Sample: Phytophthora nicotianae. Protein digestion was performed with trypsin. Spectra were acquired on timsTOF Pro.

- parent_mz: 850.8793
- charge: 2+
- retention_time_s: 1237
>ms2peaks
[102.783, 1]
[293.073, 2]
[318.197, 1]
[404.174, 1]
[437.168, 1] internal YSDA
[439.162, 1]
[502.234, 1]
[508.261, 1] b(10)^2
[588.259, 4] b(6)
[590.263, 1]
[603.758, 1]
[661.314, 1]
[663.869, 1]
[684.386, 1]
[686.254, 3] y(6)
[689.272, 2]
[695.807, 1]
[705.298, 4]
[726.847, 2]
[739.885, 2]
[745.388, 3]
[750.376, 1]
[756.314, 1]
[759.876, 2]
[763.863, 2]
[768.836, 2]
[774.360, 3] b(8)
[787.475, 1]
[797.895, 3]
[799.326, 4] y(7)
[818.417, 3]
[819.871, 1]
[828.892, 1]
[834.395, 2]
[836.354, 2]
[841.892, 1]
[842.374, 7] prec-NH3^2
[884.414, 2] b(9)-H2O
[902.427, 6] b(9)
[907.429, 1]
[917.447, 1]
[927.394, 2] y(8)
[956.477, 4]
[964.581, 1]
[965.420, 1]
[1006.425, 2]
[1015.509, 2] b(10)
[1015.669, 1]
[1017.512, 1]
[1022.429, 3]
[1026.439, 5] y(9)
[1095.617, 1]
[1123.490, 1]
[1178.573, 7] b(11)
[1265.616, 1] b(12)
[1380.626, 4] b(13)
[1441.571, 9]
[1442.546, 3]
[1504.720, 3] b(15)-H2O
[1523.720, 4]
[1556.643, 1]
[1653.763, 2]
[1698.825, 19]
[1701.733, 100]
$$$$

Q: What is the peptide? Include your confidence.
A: KADDSASVQLYSDAAC[+57.0215]
Match confidence: 99%

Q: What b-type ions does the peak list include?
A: b6, b8, b9, b10, b11, b12 and b13.

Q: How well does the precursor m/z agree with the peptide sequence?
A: The error is +4.8 ppm, given a calculated m/z of 850.8752.

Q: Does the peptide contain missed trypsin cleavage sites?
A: Cleavage was missed after K1, for a total of 1.

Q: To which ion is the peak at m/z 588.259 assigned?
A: The ion at m/z 588.259 is b(6), corresponding to the first 6 residues (KADDSA), charge 1+.